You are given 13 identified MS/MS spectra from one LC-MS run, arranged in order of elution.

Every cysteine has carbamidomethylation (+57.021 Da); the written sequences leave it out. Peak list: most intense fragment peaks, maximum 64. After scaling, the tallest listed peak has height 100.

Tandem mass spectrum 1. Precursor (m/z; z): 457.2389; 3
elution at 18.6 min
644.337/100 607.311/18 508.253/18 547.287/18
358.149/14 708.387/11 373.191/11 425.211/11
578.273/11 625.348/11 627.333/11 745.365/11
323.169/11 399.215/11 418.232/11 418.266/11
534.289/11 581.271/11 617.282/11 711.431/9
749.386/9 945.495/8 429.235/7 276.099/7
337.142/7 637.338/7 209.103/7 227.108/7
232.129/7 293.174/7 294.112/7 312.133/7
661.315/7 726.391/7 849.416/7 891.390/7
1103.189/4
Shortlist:
* SSHLTVTPEDRK (prob. 90%)
Share of listed intensity explained: 44%
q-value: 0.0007
Order taken from the database: S1-H3, T5-V6, E9-K12
Marked peaks: 547.287 (y4) | 644.337 (y5) | 373.191 (y6²⁺) | 945.495 (y8) | 312.133 (b3) | 425.211 (b4) | 726.391 (b7) | 508.253 (b5-H2O) | 607.311 (b6-H2O)

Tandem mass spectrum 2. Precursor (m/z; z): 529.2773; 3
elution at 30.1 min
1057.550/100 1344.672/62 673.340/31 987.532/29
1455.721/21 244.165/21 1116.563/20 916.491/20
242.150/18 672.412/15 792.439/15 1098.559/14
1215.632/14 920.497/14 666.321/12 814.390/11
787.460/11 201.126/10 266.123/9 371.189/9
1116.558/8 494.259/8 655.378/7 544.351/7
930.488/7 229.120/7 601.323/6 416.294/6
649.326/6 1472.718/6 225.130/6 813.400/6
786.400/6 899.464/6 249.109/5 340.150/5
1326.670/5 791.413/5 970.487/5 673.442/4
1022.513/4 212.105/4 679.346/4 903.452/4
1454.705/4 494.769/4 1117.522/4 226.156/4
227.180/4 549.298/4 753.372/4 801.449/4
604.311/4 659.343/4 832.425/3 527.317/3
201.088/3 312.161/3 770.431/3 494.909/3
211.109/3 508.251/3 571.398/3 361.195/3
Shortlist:
* LQEVEAEDQQLRK (prob. 99%)
Share of listed intensity explained: 43%
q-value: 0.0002
Order taken from the database: E7-D8, L11-K13
Marked peaks: 416.294 (y3) | 544.351 (y4) | 672.412 (y5) | 916.491 (y7) | 987.532 (y8) | 494.259 (y8²⁺) | 1116.563 (y9) | 1215.632 (y10) | 1344.672 (y11) | 1472.718 (y12) | 242.150 (b2) | 371.189 (b3) | 655.378 (y5-NH3) | 770.431 (y6-NH3) | 899.464 (y7-NH3) | 970.487 (y8-NH3) | 1098.559 (y9-H2O) | 1326.670 (y11-H2O) | 1454.705 (y12-H2O) | 1455.721 (y12-NH3) | 201.088 (internal-EA)

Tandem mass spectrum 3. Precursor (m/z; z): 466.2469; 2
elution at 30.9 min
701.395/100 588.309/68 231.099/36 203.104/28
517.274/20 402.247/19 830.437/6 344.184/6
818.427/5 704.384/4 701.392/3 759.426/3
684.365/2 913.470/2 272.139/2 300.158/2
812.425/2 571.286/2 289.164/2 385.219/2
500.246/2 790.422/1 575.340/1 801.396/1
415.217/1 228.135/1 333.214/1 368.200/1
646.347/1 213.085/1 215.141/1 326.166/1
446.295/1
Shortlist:
* TEIADLNR (prob. 99%)
Share of listed intensity explained: 92%
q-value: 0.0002
Order taken from the database: N7-R8
Marked peaks: 289.164 (y2) | 402.247 (y3) | 517.274 (y4) | 588.309 (y5) | 701.395 (y6) | 830.437 (y7) | 231.099 (b2) | 344.184 (b3) | 415.217 (b4) | 272.139 (y2-NH3) | 385.219 (y3-NH3) | 500.246 (y4-NH3) | 571.286 (y5-NH3) | 684.365 (y6-NH3) | 812.425 (y7-H2O) | 213.085 (b2-H2O) | 326.166 (b3-H2O) | 203.104 (a2) | 228.135 (internal-LN) | 300.158 (internal-IAD)

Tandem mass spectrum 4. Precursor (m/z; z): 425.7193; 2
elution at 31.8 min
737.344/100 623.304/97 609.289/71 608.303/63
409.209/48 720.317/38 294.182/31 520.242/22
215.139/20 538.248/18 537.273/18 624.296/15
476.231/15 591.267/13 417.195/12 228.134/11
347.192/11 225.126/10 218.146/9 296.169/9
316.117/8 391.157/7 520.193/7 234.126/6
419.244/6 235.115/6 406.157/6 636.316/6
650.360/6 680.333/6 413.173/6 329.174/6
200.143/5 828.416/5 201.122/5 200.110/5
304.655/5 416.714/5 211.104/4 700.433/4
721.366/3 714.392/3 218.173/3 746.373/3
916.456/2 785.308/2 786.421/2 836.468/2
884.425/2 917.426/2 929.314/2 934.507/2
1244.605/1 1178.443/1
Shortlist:
* INFEEAK (prob. 99%)
Share of listed intensity explained: 40%
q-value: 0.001
Order taken from the database: A6-K7
Marked peaks: 218.146 (y2) | 347.192 (y3) | 476.231 (y4) | 623.304 (y5) | 737.344 (y6) | 228.134 (b2) | 201.122 (y2-NH3) | 720.317 (y6-NH3) | 211.104 (b2-NH3) | 200.143 (a2) | 416.714 (p-H2O²⁺) | 391.157 (internal-NFE) | 406.157 (internal-FEE)

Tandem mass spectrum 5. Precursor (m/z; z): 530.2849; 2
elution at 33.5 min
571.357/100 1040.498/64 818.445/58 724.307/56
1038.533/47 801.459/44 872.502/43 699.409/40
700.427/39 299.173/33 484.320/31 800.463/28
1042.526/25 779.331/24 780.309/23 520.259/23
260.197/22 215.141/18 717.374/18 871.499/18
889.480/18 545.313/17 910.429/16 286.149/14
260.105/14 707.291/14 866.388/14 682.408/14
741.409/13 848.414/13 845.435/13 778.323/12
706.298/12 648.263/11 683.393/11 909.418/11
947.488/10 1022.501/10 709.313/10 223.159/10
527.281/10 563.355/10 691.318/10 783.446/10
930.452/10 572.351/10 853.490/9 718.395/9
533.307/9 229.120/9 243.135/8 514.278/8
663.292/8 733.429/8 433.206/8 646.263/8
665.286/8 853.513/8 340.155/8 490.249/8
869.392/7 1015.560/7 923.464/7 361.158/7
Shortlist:
* GMATQSPVLR (prob. 99%)
Share of listed intensity explained: 21%
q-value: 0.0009
Order taken from the database: G1-M2, P7-R10
Marked peaks: 484.320 (y4) | 571.357 (y5) | 699.409 (y6) | 800.463 (y7) | 871.499 (y8) | 260.105 (b3) | 361.158 (b4) | 783.446 (y7-NH3) | 853.490 (y8-H2O)

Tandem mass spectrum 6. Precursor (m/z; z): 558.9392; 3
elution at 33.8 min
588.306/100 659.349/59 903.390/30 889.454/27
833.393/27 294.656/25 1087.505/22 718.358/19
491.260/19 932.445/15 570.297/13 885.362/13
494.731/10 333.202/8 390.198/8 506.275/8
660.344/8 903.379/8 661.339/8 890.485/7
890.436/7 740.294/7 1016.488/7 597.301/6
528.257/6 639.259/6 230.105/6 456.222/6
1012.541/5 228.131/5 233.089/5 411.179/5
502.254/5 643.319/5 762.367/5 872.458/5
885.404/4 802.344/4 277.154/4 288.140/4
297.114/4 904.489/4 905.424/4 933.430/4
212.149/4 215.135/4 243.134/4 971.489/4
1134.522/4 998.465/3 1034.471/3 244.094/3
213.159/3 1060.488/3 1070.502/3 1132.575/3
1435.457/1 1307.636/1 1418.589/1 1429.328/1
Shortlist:
* YNIHCNTIAPTAGSR (prob. 90%)
Share of listed intensity explained: 46%
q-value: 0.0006
Protein match: Peroxisomal multifunctional enzyme type 2 (hsd17b4, A0A8C7SNU0)
Residues: 185-199
Taxon: Oncorhynchus mykiss
Order taken from the database: Y1-H4, C5-N6, T11-R15
Marked peaks: 491.260 (y5) | 588.306 (y6) | 294.656 (y6²⁺) | 659.349 (y7) | 528.257 (b4) | 802.344 (b6) | 903.379 (b7) | 1087.505 (b9) | 570.297 (y6-H2O) | 885.362 (b7-H2O) | 998.465 (b8-H2O) | 411.179 (internal-IHC)

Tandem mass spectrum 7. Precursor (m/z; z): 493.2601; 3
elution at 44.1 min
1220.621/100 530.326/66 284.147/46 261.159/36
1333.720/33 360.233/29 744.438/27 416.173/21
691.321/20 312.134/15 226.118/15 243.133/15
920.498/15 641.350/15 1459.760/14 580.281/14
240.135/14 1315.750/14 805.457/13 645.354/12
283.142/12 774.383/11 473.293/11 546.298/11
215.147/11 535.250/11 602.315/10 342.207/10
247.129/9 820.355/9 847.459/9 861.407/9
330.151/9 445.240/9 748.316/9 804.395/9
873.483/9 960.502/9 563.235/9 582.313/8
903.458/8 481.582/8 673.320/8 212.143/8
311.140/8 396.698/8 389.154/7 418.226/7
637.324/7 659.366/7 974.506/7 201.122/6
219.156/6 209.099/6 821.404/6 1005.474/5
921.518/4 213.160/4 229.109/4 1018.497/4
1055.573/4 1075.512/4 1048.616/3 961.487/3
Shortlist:
* GSLGDKDFQGLVNK (prob. 99%)
Share of listed intensity explained: 41%
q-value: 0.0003
Order taken from the database: G1-S2, D5-K6, F8-Q9, N13-K14
Marked peaks: 261.159 (y2) | 360.233 (y3) | 530.326 (y5) | 805.457 (y7) | 920.498 (y8) | 582.313 (y10²⁺) | 1220.621 (y11) | 1333.720 (y12) | 673.320 (b7) | 1005.474 (b10) | 641.350 (y6-NH3) | 903.458 (y8-NH3) | 602.315 (y11-NH3²⁺) | 240.135 (b3-H2O)

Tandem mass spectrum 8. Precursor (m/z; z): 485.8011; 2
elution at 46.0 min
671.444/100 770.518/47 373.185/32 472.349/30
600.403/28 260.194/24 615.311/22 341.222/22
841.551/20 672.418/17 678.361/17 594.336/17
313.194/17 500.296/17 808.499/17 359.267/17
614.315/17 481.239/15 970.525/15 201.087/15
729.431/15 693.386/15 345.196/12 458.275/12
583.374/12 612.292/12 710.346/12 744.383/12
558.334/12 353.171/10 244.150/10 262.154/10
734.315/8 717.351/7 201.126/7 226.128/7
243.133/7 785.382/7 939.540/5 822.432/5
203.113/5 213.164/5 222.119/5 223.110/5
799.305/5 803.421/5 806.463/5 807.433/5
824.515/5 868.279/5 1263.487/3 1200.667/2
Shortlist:
* EAVAQLVIK (prob. 99%)
Share of listed intensity explained: 46%
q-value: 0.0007
Protein match: N-myc downstream regulated 1a (LOC110496659, A0A8C7PRB1)
Residues: 23-31
Taxon: Oncorhynchus mykiss
Order taken from the database: I8-K9
Marked peaks: 260.194 (y2) | 359.267 (y3) | 472.349 (y4) | 600.403 (y5) | 671.444 (y6) | 770.518 (y7) | 841.551 (y8) | 201.087 (b2) | 583.374 (y5-NH3) | 824.515 (y8-NH3) | 481.239 (b5-H2O) | 594.336 (b6-H2O) | 693.386 (b7-H2O) | 806.463 (b8-H2O)

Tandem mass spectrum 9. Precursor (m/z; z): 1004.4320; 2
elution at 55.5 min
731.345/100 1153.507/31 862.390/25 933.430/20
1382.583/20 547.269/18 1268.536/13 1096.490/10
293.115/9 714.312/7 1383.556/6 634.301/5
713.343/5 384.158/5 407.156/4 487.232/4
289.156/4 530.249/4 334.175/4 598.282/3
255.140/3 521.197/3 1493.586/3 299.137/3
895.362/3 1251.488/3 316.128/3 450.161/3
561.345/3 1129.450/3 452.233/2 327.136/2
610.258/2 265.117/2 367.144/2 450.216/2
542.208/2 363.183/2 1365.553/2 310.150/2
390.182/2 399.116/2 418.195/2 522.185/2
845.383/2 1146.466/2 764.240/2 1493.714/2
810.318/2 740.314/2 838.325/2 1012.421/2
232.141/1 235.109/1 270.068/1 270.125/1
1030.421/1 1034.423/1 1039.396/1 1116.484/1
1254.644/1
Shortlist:
* IGYYENDGYAMPSPSMGR (prob. 99%)
Share of listed intensity explained: 82%
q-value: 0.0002
Order taken from the database: I1-Y3, Y4-E5, G17-R18
Marked peaks: 232.141 (y2) | 363.183 (y3) | 450.216 (y4) | 547.269 (y5) | 634.301 (y6) | 731.345 (y7) | 862.390 (y8) | 933.430 (y9) | 1096.490 (y10) | 1153.507 (y11) | 1268.536 (y12) | 1382.583 (y13) | 334.175 (b3) | 740.314 (b6) | 1146.466 (b10) | 530.249 (y5-NH3) | 713.343 (y7-H2O) | 714.312 (y7-NH3) | 1365.553 (y13-NH3) | 1493.586 (y14-H2O) | 838.325 (b7-NH3) | 895.362 (b8-NH3) | 1129.450 (b10-NH3) | 235.109 (internal-YA) | 265.117 (internal-YE-CO) | 293.115 (internal-YE) | 299.137 (internal-YY-CO) | 327.136 (internal-YY) | 384.158 (internal-GYY) | 407.156 (internal-YEN) | 450.161 (internal-NDGY) | 522.185 (internal-YEND)

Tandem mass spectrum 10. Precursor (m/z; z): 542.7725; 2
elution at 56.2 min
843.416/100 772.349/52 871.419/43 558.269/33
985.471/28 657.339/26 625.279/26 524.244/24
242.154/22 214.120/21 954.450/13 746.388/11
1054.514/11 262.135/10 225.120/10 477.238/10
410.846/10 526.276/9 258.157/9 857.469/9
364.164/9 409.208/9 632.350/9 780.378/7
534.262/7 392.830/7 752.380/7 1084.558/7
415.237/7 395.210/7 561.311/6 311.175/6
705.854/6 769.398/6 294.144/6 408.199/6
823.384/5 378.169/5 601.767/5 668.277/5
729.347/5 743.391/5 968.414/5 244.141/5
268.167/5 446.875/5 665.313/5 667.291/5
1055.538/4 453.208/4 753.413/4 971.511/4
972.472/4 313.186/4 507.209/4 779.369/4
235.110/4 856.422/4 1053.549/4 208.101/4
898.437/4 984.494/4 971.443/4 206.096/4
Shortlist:
* VNVFTDFDK (prob. 99%)
Share of listed intensity explained: 34%
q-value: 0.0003
Protein match: Eukaryotic translation initiation factor 3 subunit B (EIF3B, A0A8K9XTR9)
Residues: 133-141
Taxon: Oncorhynchus mykiss
Order taken from the database: D8-K9
Marked peaks: 262.135 (y2) | 409.208 (y3) | 524.244 (y4) | 625.279 (y5) | 772.349 (y6) | 871.419 (y7) | 985.471 (y8) | 214.120 (b2) | 313.186 (b3) | 561.311 (b5) | 823.384 (b7) | 507.209 (y4-NH3) | 378.169 (y6-NH3²⁺) | 534.262 (p-NH3²⁺)

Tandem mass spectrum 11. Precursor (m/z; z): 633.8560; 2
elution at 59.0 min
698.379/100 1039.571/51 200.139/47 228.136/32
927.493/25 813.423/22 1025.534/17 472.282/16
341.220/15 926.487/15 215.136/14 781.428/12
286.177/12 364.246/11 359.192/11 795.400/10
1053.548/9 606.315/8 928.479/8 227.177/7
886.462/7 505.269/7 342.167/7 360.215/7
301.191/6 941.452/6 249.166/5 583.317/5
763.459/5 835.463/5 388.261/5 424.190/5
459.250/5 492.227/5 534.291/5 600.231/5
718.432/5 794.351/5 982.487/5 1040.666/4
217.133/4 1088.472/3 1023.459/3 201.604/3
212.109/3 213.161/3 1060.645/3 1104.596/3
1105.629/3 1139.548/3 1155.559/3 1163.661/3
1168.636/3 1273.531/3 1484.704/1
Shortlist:
* NILLDPELPSR (prob. 99%)
Share of listed intensity explained: 53%
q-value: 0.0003
Order taken from the database: N1-I2, P6-E7, L8-R11
Marked peaks: 472.282 (y4) | 698.379 (y6) | 813.423 (y7) | 926.487 (y8) | 1039.571 (y9) | 228.136 (b2) | 341.220 (b3) | 583.317 (y5-H2O) | 795.400 (y7-H2O) | 200.139 (a2)

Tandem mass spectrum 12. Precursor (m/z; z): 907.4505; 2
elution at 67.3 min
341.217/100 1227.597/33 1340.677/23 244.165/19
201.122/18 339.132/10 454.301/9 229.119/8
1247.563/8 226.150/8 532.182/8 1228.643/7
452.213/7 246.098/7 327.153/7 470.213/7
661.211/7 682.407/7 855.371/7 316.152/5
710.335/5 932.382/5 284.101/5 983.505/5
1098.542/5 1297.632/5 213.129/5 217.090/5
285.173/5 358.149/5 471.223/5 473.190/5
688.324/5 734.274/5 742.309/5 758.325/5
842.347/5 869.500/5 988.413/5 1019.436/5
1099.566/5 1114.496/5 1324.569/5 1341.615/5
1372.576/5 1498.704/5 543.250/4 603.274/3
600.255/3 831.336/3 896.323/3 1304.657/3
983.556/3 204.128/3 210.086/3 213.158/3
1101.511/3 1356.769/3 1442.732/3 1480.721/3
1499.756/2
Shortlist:
* VESGTLEDDWDILPPK (prob. 99%)
Share of listed intensity explained: 50%
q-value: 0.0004
Order taken from the database: V1-E2, G4-T5, D9-W10, D11-I12, P15-K16
Marked peaks: 244.165 (y2) | 341.217 (y3) | 454.301 (y4) | 682.407 (y6) | 983.505 (y8) | 1098.542 (y9) | 1227.597 (y10) | 1340.677 (y11) | 229.119 (b2) | 316.152 (b3) | 1480.721 (y13-H2O) | 201.122 (a2) | 473.190 (internal-LEDD)

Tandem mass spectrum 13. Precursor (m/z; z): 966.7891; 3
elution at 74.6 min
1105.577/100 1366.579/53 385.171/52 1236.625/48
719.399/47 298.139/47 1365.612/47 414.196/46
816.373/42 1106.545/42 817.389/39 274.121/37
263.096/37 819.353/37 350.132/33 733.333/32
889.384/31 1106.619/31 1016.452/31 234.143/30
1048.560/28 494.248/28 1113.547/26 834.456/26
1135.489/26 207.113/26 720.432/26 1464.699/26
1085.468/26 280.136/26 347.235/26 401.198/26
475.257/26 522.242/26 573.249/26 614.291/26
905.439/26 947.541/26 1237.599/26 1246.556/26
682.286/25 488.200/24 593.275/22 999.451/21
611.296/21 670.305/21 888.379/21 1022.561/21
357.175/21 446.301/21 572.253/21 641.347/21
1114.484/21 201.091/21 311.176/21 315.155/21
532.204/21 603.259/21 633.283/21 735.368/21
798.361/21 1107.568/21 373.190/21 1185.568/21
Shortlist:
* APEPTGEHFFAESFDMGTLDSWVLSK (prob. 90%)
Share of listed intensity explained: 32%
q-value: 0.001
Order taken from the database: A1-P2, P4-E7, F9-D15, T18-D20, S21-W22, S25-K26
Marked peaks: 234.143 (y2) | 347.235 (y3) | 446.301 (y4) | 719.399 (y6) | 1048.560 (y9) | 1105.577 (y10) | 1236.625 (y11) | 1365.612 (y24²⁺) | 298.139 (b3) | 682.286 (b7) | 819.353 (b8) | 817.389 (y7-NH3) | 888.379 (b16-H2O²⁺) | 350.132 (internal-SFD) | 385.171 (internal-EPTG)

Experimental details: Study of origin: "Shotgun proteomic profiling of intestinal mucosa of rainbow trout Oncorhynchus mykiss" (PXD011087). Taxonomy: Oncorhynchus mykiss. The sample: material: posterior intestinal mucosa; treatment: Yersinia ruckeri biotype 2 (A7959-11) bath exposure; time: 3 days post exposure; extract: FASP tryptic digest. Proteins were proteolysed with trypsin. Instrument of acquisition: TripleTOF 5600.